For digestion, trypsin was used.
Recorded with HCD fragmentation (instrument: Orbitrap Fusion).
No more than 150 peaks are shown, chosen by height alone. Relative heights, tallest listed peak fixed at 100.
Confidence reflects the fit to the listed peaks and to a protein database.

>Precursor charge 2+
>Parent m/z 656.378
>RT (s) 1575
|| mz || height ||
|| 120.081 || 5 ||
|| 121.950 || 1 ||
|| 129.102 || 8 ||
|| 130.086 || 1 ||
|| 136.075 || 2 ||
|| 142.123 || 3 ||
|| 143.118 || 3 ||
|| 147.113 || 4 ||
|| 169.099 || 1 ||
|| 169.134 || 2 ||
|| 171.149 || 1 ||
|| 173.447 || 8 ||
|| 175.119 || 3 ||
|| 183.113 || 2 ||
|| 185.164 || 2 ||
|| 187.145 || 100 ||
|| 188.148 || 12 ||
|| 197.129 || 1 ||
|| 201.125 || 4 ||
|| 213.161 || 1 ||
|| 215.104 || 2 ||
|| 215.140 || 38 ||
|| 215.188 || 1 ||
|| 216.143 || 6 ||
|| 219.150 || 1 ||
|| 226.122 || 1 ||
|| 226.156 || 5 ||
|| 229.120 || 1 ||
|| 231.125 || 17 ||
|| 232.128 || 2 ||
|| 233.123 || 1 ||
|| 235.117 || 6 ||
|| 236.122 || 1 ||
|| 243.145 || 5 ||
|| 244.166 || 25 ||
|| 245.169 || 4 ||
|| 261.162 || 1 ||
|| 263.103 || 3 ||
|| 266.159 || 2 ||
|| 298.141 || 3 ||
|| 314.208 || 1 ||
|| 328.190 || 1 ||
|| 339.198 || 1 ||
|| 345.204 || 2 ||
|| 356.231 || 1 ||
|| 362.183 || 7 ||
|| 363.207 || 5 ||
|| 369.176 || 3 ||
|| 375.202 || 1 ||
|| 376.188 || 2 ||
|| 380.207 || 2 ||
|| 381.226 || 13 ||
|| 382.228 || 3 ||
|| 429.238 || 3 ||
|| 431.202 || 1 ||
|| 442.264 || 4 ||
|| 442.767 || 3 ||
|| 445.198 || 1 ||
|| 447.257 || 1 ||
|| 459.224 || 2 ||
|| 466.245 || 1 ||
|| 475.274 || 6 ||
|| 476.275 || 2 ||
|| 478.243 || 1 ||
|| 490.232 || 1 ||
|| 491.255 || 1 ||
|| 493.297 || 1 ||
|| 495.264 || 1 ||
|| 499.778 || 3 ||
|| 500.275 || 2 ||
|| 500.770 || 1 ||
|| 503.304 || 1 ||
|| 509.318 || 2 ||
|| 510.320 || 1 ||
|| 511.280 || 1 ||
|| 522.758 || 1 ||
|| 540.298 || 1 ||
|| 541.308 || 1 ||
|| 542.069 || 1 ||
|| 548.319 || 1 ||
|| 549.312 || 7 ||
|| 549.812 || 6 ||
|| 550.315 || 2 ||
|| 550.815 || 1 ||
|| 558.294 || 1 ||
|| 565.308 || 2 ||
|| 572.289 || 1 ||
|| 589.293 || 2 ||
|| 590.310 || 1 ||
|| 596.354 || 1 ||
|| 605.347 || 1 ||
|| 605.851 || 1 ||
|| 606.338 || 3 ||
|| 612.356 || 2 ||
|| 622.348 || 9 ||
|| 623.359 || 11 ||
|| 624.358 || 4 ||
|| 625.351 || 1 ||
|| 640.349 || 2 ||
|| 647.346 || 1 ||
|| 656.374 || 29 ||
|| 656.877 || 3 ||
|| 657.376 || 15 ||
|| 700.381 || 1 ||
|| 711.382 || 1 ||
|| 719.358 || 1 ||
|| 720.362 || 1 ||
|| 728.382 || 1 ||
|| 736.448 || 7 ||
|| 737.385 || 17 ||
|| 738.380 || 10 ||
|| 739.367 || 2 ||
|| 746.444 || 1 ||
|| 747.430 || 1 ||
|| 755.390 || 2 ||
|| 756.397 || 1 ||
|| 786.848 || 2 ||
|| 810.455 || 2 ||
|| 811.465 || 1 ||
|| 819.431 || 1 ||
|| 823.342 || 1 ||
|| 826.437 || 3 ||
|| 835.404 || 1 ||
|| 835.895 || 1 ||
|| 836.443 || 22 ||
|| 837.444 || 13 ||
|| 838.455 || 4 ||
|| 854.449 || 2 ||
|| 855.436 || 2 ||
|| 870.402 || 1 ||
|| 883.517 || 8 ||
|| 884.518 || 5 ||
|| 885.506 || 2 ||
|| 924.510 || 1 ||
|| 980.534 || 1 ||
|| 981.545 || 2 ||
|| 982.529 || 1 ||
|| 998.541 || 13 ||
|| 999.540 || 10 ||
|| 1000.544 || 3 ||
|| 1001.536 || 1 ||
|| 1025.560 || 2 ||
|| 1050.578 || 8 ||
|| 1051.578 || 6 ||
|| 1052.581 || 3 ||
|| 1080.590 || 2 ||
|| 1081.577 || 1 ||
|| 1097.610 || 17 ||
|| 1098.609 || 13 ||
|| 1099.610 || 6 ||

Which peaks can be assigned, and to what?
m/z 147.113: y1
m/z 244.166: y2
m/z 381.226: y3
m/z 509.318: y4
m/z 623.359: y5
m/z 736.448: y6
m/z 883.517: y7
m/z 442.264: y7^2+
m/z 998.541: y8
m/z 499.778: y8^2+
m/z 1097.610: y9
m/z 549.312: y9^2+
m/z 605.851: y10^2+
m/z 215.140: b2
m/z 314.208: b3
m/z 429.238: b4
m/z 129.102: y1-H2O
m/z 130.086: y1-NH3
m/z 226.156: y2-H2O
m/z 606.338: y5-NH3
m/z 980.534: y8-H2O
m/z 491.255: y8-NH3^2+
m/z 1080.590: y9-NH3
m/z 540.298: y9-H2O^2+
m/z 197.129: b2-H2O
m/z 558.294: b5-H2O
m/z 1050.578: b9-H2O
m/z 187.145: a2
m/z 656.374: parent^2+
m/z 185.164: IV-CO internal
m/z 213.161: IV internal
m/z 215.104: VD internal
m/z 235.117: HP internal
m/z 243.145: NK internal
m/z 261.162: FL internal
m/z 263.103: DF internal
m/z 328.190: IVD internal
m/z 356.231: LNK internal
m/z 375.202: FLN internal
m/z 376.188: DFL internal
m/z 380.207: NKH internal
m/z 490.232: DFLN internal
m/z 120.081: imm. F
m/z 188.148: a2 isotope
m/z 216.143: b2 isotope
m/z 236.122: HP internal isotope
m/z 245.169: y2 isotope
m/z 382.228: y3 isotope
m/z 442.767: y7^2+ isotope
m/z 500.275: y8^2+ isotope
m/z 510.320: y4 isotope
m/z 549.812: y9^2+ isotope
m/z 550.315: y9^2+ 2nd isotope
m/z 550.815: y9^2+ 3rd isotope
m/z 624.358: y5 isotope
m/z 656.877: parent^2+ isotope
m/z 884.518: y7 isotope
m/z 981.545: y8-H2O isotope
m/z 999.540: y8 isotope
m/z 1000.544: y8 2nd isotope
m/z 1051.578: b9-H2O isotope
m/z 1052.581: b9-H2O 2nd isotope
m/z 1098.609: y9 isotope
m/z 1099.610: y9 2nd isotope

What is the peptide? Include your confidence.
TIVDFLNKHPK
Chance of being right: 99%

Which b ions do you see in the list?
b2, b3 and b4.

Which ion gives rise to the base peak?
The peak at m/z 187.145 is assigned to a2, which represents the first 2 residues (TI), charge 1+, minus CO.

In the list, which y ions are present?
y1, y2, y3, y4, y5, y6, y7, y8, y9 and y10.

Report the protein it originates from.
L-methionine gamma-lyase (FN1419, Q8RDT4), residues 273 to 283.